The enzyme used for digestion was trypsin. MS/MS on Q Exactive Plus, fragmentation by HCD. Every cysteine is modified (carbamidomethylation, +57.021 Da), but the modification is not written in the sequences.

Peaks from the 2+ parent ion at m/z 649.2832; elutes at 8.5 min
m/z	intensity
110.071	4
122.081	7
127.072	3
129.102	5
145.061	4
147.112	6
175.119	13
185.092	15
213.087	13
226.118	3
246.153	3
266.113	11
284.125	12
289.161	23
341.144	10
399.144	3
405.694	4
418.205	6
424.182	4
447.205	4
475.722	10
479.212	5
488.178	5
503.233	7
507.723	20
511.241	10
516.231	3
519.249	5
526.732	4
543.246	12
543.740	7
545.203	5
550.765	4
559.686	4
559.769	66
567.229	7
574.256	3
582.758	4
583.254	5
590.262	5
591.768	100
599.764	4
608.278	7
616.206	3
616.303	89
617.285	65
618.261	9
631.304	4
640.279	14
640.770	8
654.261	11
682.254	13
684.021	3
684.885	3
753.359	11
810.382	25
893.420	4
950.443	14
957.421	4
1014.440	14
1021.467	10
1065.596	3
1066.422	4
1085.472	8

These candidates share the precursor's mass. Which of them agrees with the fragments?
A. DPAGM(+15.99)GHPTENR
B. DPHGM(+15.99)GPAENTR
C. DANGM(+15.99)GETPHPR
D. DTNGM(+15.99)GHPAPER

A

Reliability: 99%
What each peak is:
175.12	y1+
289.16	y2+
418.21	y3+
519.25	y4+
616.30	y5+
753.36	y6+
810.38	y7+
405.69	y7++
957.42	y8+
479.21	y8++
1014.44	y9+
507.72	y9++
1085.47	y10+
543.25	y10++
591.77	y11++
213.09	b2+
284.13	b3+
341.14	b4+
488.18	b5+
545.20	b6+
682.25	b7+
893.42	y8-CH4SO+
950.44	y9-CH4SO+
475.72	y9-CH4SO++
511.24	y10-CH4SO++
559.77	y11-CH4SO++
582.76	y11-H2O++
583.25	y11-NH3++
266.11	b3-H2O+
424.18	b5-CH4SO+
618.26	b7-CH4SO+
185.09	a2+
654.26	a7+
617.29	prec-CH4SO++
640.28	prec-H2O++
640.77	prec-NH3++
226.12	int(PAG)
399.14	int(GM(+15.99)GH)
567.23	int(PAGM(+15.99)GH)
110.07	immonium H